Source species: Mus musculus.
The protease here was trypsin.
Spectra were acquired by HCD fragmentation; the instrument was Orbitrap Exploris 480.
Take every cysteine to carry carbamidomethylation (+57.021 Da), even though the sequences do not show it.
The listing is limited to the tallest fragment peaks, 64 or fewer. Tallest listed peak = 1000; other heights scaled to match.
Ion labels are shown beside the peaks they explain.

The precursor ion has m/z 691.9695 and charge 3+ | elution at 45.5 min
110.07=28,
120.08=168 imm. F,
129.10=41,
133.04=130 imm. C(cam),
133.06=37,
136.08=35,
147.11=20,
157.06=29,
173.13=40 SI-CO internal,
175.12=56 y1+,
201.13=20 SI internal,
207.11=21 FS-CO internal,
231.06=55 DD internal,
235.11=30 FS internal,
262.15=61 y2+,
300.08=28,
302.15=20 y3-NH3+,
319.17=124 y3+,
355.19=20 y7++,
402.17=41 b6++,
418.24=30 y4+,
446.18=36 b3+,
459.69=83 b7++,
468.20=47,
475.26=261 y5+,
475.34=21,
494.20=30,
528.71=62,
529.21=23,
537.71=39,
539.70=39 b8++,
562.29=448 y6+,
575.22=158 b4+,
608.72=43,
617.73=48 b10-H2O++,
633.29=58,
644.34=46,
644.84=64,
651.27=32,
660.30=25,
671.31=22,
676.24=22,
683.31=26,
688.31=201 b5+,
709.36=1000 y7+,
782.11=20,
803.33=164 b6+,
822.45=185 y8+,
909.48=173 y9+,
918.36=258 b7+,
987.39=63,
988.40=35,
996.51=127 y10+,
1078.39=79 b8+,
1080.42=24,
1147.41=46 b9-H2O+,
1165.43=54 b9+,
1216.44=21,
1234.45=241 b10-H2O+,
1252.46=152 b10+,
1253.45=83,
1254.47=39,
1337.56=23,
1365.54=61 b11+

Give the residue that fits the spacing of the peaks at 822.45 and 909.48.
Measured gap 87.03 versus residue mass 87.03: a match to serine (S).

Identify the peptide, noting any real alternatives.
1. RCEELDDCSSIFSGVGSR (0.99)

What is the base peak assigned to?
m/z 709.36: y7+, the last 7 residues (FSGVGSR), charge 1+.

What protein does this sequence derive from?
Unconventional myosin-XVIIIa (Myo18a, A0A4Y5WWJ7), residues 2052 to 2069.

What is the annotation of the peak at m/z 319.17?
What appears at m/z 319.17 is y3+, namely the last 3 residues (GSR), charge 1+.